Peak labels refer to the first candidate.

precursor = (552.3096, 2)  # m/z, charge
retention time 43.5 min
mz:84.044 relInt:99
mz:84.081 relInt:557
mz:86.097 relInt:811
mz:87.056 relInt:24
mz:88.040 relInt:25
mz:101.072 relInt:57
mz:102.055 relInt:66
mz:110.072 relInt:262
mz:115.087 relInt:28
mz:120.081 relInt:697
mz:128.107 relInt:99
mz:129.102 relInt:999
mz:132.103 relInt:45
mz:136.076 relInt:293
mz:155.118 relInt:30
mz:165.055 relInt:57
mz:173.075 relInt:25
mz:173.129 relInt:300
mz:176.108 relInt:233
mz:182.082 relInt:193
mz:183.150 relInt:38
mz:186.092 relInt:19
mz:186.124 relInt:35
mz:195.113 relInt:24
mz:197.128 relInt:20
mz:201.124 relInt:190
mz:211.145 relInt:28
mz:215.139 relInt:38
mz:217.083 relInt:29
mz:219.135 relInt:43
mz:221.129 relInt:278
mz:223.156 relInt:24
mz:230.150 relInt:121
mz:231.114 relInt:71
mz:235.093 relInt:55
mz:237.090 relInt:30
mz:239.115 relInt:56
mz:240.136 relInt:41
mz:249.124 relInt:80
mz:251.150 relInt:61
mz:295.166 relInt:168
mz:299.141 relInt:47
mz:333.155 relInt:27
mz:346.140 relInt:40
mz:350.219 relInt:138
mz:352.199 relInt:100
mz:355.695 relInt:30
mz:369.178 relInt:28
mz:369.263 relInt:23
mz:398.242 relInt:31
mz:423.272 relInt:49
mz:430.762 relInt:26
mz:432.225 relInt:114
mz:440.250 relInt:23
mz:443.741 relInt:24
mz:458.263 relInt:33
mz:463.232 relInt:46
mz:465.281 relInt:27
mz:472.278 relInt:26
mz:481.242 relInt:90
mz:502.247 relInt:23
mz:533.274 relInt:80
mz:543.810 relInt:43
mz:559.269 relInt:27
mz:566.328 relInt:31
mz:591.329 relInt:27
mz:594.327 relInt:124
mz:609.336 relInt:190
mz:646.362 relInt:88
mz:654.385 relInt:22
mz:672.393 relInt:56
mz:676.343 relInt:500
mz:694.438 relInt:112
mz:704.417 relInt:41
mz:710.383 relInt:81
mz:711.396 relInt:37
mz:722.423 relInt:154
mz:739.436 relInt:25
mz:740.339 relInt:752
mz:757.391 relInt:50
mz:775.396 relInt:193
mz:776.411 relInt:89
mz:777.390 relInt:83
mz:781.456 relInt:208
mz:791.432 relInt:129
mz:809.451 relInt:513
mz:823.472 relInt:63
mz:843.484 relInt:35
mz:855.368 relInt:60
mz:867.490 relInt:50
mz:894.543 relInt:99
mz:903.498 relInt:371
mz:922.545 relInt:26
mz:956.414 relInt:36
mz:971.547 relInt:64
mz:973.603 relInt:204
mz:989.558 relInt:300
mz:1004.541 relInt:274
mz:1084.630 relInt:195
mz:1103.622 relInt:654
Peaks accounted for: 182.082 = y(1), 295.166 = y(2), 432.225 = y(3), 533.274 = y(4), 646.362 = y(5), 775.396 = y(6), 903.498 = y(7), 1004.541 = y(8), 201.124 = b(2), 458.263 = b(4), 672.393 = b(6), 809.451 = b(7), 922.545 = b(8), 757.391 = y(6)-H2O, 443.741 = y(7)-NH3++, 440.250 = b(4)-H2O, 654.385 = b(6)-H2O, 791.432 = b(7)-H2O, 173.129 = a(2), 781.456 = a(7), 894.543 = a(8), 352.199 = internal LTH, 465.281 = internal LTHI, 472.278 = internal TKEL, 481.242 = internal ELTH, 84.044 = imm. E-H2O, 84.081 = imm. K-NH3, 86.097 = imm. L/I, 102.055 = imm. E, 110.072 = imm. H, 136.076 = imm. Y
Peptide: VTKELTHIY [near certain]
Calculated monoisotopic mass: 1102.6023 Da
Error: +2.2 ppm
Intensity explained: 41%
Protein match: Oxysterol-binding protein 1 (OSBP, P22059)
Position in protein: 779-787

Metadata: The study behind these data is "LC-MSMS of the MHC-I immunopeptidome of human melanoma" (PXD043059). Biological source: Homo sapiens. Recorded for this sample: extract: MHC class I immunoprecipitated peptides. Protease digestion: not performed. Spectrometer: orbitrap.